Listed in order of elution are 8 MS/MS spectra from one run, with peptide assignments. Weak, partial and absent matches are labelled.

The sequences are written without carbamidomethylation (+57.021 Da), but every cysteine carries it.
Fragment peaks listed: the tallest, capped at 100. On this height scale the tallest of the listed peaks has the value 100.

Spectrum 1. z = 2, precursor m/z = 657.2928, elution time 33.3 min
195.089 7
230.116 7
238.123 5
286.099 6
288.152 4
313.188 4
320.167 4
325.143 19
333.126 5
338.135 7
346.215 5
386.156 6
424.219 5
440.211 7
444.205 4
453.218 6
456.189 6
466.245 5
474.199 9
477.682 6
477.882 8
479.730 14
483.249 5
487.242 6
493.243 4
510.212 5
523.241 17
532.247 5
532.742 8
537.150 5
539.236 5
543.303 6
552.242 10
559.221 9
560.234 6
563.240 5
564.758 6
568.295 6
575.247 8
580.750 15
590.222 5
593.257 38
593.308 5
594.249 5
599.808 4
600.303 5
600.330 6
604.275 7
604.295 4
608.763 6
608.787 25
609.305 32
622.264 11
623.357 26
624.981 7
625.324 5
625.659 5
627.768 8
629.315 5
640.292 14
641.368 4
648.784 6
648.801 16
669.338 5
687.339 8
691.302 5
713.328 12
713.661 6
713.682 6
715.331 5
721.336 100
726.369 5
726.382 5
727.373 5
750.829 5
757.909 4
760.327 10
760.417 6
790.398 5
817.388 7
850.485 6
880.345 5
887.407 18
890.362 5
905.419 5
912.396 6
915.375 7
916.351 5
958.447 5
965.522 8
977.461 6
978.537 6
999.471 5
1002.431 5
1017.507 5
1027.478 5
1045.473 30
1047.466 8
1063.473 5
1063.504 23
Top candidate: RLS[+79.9663]GGAVPSASMT
ID confidence: 45%
Other candidates: something else [55%]
Annotated peaks: 338.135 [y3]; 593.257 [y6]; 622.264 [b6]; 721.336 [b7]; 905.419 [b9]; 453.218 [b9²⁺]; 1063.504 [b11]; 532.247 [b11²⁺]; 575.247 [y6-H2O]; 623.357 [b7-H3PO4]; 887.407 [b9-H2O]; 444.205 [b9-H2O²⁺]; 958.447 [b10-H2O]; 479.730 [b10-H2O²⁺]; 965.522 [b11-H3PO4]; 1045.473 [b11-H2O]; 523.241 [b11-H2O²⁺]; 648.784 [prec-NH3²⁺]; 474.199 [int PSASM]

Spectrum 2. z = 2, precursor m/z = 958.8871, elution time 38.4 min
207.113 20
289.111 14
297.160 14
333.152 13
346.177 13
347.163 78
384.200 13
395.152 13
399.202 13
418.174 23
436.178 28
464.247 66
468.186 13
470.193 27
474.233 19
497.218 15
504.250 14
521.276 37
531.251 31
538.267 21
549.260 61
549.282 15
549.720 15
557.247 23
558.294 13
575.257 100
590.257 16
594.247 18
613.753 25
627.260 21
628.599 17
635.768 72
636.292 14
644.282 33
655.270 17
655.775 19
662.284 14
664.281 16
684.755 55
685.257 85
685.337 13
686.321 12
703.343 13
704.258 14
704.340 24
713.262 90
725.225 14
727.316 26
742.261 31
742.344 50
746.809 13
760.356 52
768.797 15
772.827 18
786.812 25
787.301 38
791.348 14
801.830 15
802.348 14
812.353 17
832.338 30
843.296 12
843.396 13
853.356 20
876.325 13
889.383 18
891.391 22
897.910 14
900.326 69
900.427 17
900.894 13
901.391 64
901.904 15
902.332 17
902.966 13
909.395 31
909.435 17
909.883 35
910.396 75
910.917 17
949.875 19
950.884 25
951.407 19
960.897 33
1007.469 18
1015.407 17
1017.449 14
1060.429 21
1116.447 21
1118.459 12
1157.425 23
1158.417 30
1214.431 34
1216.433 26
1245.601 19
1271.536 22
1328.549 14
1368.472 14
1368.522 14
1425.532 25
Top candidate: LSGSFGPGGPCGTS[+79.9663]PMDGR
ID confidence: 98%
Calculated monoisotopic mass: 1915.7594 Da | Precursor error: +0.1 ppm | Intensity explained: 46% | Order taken from the database: S2-S4, P7-G8, P10-C11, P15-M16, D17-R19
Annotated peaks: 347.163 [y3]; 575.257 [y5]; 742.261 [y6]; 843.296 [y7]; 900.326 [y8]; 1157.425 [y10]; 1214.431 [y11]; 1368.522 [y13]; 684.755 [y13²⁺]; 1425.532 [y14]; 713.262 [y14²⁺]; 786.812 [y15²⁺]; 902.332 [y18²⁺]; 549.260 [b6]; 703.343 [b8]; 760.356 [b9]; 1017.449 [b11]; 557.247 [y5-H2O]; 644.282 [y6-H3PO4]; 725.225 [y6-NH3]; 802.348 [y8-H3PO4]; 1116.447 [y11-H3PO4]; 635.768 [y13-H3PO4²⁺]; 664.281 [y14-H3PO4²⁺]; 704.258 [y14-H2O²⁺]; 853.356 [y18-H3PO4²⁺]; 474.233 [b5-H2O]; 531.251 [b6-H2O]; 685.337 [b8-H2O]; 742.344 [b9-H2O]; 909.883 [prec-H3PO4²⁺]; 949.875 [prec-H2O²⁺]; 685.257 [y13²⁺ M+1]

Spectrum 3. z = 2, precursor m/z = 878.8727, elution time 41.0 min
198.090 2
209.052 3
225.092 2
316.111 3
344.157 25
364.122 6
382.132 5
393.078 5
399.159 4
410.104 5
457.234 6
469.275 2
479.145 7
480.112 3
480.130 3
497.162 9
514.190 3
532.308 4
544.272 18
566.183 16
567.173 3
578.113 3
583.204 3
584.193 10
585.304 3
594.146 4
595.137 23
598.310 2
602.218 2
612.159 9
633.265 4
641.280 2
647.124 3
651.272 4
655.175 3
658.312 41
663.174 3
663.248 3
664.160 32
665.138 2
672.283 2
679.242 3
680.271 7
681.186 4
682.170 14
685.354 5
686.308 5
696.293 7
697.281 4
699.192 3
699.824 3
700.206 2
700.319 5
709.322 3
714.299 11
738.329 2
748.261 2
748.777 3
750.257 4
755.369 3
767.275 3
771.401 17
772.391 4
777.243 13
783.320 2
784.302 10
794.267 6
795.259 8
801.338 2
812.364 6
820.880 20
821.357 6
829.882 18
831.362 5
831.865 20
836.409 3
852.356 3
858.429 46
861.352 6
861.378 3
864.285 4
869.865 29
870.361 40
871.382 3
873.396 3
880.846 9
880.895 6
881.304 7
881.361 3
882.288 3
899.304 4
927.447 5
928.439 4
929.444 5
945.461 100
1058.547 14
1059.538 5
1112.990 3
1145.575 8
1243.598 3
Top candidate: QNS[+79.9663]SDSISSLNSITSH
ID confidence: 99%
Calculated monoisotopic mass: 1755.7313 Da | Precursor error: -0.2 ppm | Intensity explained: 59% | Order taken from the database: Q1-S3, S4-D5, T14-H16
Annotated peaks: 344.157 [y3]; 457.234 [y4]; 544.272 [y5]; 658.312 [y6]; 771.401 [y7]; 858.429 [y8]; 945.461 [y9]; 1058.547 [y10]; 1145.575 [y11]; 410.104 [b3]; 612.159 [b5]; 699.192 [b6]; 899.304 [b8]; 641.280 [y6-NH3]; 927.447 [y9-H2O]; 928.439 [y9-NH3]; 1243.598 [y12-NH3]; 393.078 [b3-NH3]; 399.159 [b4-H3PO4]; 480.112 [b4-NH3]; 514.190 [b5-H3PO4]; 594.146 [b5-H2O]; 595.137 [b5-NH3]; 681.186 [b6-H2O]; 682.170 [b6-NH3]; 714.299 [b7-H3PO4]; 794.267 [b7-H2O]; 795.259 [b7-NH3]; 801.338 [b8-H3PO4]; 881.304 [b8-H2O]; 882.288 [b8-NH3]; 829.882 [prec-H3PO4²⁺]; 869.865 [prec-H2O²⁺]; 870.361 [prec-NH3²⁺]; 929.444 [y9-NH3 M+1]

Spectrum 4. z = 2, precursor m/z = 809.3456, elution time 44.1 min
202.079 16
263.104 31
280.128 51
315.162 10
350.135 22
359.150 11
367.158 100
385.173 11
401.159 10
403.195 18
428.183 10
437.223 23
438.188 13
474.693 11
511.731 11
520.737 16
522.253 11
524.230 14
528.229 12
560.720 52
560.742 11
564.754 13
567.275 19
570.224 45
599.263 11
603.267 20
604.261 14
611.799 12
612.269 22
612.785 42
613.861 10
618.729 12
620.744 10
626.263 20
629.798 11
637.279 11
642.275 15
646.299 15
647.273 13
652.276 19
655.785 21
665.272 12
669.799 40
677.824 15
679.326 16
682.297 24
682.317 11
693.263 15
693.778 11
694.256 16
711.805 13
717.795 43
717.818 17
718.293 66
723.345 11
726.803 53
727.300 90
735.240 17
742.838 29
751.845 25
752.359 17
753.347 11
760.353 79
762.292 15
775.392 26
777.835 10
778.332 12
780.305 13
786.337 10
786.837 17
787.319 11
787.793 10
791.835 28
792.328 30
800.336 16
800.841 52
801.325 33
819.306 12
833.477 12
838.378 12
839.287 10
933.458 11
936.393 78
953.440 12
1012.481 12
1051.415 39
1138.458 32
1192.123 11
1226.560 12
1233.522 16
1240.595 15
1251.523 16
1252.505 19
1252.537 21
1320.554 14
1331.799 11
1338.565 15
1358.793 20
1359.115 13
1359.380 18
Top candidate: GRPGS[+79.9663]GTSGVDSLSNF
ID confidence: 95%
Calculated monoisotopic mass: 1616.6832 Da | Precursor error: -4.0 ppm | Intensity explained: 54% | Order taken from the database: G1-T7, G9-V10
Annotated peaks: 280.128 [y2]; 367.158 [y3]; 567.275 [y5]; 682.297 [y6]; 838.378 [y8]; 693.263 [b7]; 780.305 [b8]; 936.393 [b10]; 1051.415 [b11]; 1138.458 [b12]; 1251.523 [b13]; 626.263 [b13²⁺]; 1338.565 [b14]; 669.799 [b14²⁺]; 726.803 [b15²⁺]; 263.104 [y2-NH3]; 350.135 [y3-NH3]; 665.272 [y6-NH3]; 437.223 [b5-H3PO4]; 682.317 [b8-H3PO4]; 762.292 [b8-H2O]; 819.306 [b9-H2O]; 953.440 [b11-H3PO4]; 520.737 [b12-H3PO4²⁺]; 560.720 [b12-H2O²⁺]; 1233.522 [b13-H2O]; 1240.595 [b14-H3PO4]; 1320.554 [b14-H2O]; 677.824 [b15-H3PO4²⁺]; 717.795 [b15-H2O²⁺]; 718.293 [b15-NH3²⁺]; 760.353 [prec-H3PO4²⁺]; 800.336 [prec-H2O²⁺]; 800.841 [prec-NH3²⁺]; 202.079 [int SN]; 315.162 [int LSN]; 727.300 [b15²⁺ M+1]

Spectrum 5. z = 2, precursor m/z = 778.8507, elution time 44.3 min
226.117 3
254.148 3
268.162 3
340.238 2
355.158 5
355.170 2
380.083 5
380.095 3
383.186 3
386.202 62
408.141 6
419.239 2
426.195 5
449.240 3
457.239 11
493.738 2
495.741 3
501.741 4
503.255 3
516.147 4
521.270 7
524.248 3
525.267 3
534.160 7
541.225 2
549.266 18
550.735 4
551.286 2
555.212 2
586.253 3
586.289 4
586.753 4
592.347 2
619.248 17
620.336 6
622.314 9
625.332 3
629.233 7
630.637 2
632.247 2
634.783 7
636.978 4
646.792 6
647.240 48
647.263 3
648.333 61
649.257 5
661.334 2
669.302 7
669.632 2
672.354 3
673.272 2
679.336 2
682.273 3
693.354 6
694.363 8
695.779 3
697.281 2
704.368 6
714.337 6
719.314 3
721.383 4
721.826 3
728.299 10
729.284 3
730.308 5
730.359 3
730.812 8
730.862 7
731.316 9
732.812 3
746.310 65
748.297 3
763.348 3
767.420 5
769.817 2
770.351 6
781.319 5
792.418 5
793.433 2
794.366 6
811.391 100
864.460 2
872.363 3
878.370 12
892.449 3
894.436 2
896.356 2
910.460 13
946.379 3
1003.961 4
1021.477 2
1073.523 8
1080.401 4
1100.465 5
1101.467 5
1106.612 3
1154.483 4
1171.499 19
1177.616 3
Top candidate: S[+79.9663]PDPGIVPQEAPVGN
ID confidence: 99%
Calculated monoisotopic mass: 1555.6920 Da | Precursor error: -3.3 ppm | Intensity explained: 65% | Order taken from the database: S1-D3, P4-G5, Q9-E10, P12-N15
Annotated peaks: 386.202 [y4]; 457.239 [y5]; 714.337 [y7]; 811.391 [y8]; 910.460 [y9]; 1177.616 [y12]; 380.083 [b3]; 534.160 [b5]; 647.240 [b6]; 746.310 [b7]; 1100.465 [b10]; 1171.499 [b11]; 794.366 [y8-NH3]; 892.449 [y9-H2O]; 516.147 [b5-H2O]; 549.266 [b6-H3PO4]; 629.233 [b6-H2O]; 648.333 [b7-H3PO4]; 728.299 [b7-H2O]; 1073.523 [b11-H3PO4]; 1154.483 [b11-NH3]; 619.248 [a6]; 226.117 [int PQ]; 254.148 [int PVG]; 355.158 [int PQE]; 426.195 [int PQEA]; 592.347 [int PGIVPQ]; 622.314 [int PQEAPV]; 1101.467 [b10 M+1]

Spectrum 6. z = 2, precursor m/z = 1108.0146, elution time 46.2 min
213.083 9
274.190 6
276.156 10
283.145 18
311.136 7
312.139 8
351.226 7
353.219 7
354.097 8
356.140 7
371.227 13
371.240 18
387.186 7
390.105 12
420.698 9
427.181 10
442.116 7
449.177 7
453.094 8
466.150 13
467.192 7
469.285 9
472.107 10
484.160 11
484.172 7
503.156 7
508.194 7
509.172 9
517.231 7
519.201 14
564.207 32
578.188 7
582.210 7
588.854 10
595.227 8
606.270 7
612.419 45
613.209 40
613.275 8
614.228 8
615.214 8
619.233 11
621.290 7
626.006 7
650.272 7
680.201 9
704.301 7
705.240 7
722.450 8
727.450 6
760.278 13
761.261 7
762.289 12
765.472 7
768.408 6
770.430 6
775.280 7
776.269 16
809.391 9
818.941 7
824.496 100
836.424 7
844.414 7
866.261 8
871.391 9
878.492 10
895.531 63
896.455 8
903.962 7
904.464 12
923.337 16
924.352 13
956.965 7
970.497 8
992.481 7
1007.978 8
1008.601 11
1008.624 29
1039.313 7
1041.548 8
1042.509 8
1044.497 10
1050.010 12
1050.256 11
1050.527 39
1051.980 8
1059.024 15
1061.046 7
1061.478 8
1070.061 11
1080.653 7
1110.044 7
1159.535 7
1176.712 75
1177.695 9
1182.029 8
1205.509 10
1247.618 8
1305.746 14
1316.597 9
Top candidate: FYSS[+79.9663]DTEEPAIAPDLKPVR
ID confidence: 60%
Other candidates: FYS[+79.9663]SDTEEPAIAPDLKPVR [30%]; FYSSDT[+79.9663]EEPAIAPDLKPVR [5%]
The doubt is over which residue is modified.
Annotated peaks (first sequence): 274.190 [y2]; 371.240 [y3]; 612.419 [y5]; 727.450 [y6]; 824.496 [y7]; 895.531 [y8]; 1008.624 [y9]; 1176.712 [y11]; 588.854 [y11²⁺]; 1305.746 [y12]; 311.136 [b2]; 680.201 [b5]; 1039.313 [b8]; 878.492 [y8-NH3]; 903.962 [y17-H3PO4²⁺]; 467.192 [b4-H3PO4]; 582.210 [b5-H3PO4]; 283.145 [a2]; 1059.024 [prec-H3PO4²⁺]; 353.219 [int PAIA]; 427.181 [int EEPA]; 904.464 [y17-H3PO4²⁺ M+1]

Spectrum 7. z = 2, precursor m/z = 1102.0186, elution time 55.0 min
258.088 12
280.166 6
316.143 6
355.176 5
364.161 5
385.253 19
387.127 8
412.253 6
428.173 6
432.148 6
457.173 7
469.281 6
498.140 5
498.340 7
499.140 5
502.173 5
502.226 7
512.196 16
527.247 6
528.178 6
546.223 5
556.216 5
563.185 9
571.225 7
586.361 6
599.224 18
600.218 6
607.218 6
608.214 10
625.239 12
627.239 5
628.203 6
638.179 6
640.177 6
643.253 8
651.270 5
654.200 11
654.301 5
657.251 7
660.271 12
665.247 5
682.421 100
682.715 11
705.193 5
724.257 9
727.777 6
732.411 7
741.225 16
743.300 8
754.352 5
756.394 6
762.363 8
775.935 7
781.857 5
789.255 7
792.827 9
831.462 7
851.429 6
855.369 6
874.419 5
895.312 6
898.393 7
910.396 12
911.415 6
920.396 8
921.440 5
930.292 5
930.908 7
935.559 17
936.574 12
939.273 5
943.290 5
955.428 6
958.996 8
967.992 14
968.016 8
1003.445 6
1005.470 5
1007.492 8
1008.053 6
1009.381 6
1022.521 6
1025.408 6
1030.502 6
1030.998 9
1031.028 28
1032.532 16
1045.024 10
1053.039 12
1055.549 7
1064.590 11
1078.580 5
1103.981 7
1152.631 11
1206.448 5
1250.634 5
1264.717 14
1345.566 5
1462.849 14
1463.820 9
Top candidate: TS[+79.9663]PCQSPTISEGPVPSLPIR
ID confidence: 55%
Other candidates: TSPCQS[+79.9663]PTISEGPVPSLPIR [20%]; T[+79.9663]SPCQSPTISEGPVPSLPIR [15%]
The doubt is over which residue is modified.
Annotated peaks (first sequence): 385.253 [y3]; 498.340 [y4]; 682.421 [y6]; 935.559 [y9]; 1064.590 [y10]; 1264.717 [y12]; 1462.849 [y14]; 967.992 [y18²⁺]; 654.200 [b5]; 741.225 [b6]; 958.996 [y18-H2O²⁺]; 556.216 [b5-H3PO4]; 643.253 [b6-H3PO4]; 1053.039 [prec-H3PO4²⁺]

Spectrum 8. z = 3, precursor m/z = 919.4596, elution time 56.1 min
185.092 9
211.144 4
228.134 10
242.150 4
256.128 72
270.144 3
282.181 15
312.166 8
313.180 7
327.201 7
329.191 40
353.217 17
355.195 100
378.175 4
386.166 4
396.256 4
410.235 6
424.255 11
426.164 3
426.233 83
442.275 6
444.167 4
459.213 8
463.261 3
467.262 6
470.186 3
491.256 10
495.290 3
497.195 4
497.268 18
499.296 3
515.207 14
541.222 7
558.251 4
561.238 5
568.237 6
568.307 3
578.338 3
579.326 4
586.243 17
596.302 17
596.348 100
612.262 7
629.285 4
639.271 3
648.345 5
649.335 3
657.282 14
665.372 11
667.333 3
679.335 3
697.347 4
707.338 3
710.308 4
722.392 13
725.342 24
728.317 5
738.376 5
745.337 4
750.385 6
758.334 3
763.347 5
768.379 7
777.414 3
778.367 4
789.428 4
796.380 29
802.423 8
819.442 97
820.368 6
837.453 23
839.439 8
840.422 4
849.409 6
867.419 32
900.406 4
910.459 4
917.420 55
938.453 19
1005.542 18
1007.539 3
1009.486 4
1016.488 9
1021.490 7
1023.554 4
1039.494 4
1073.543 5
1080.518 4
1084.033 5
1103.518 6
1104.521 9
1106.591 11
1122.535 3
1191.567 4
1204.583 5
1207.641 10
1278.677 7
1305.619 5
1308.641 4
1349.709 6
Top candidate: SPDSYQKILLAICEQAAETNNVYK at M+1
ID confidence: 40%
Other candidates: something else [60%]
Annotated peaks: 738.376 [y6]; 867.419 [y7]; 938.453 [y8]; 1009.486 [y9]; 185.092 [b2]; 665.372 [b12²⁺]; 849.409 [y7-H2O]

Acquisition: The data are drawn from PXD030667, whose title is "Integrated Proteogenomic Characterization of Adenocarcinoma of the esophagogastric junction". Sample source (organism): Homo sapiens. Cleaved with trypsin. Spectrometer: autoflex.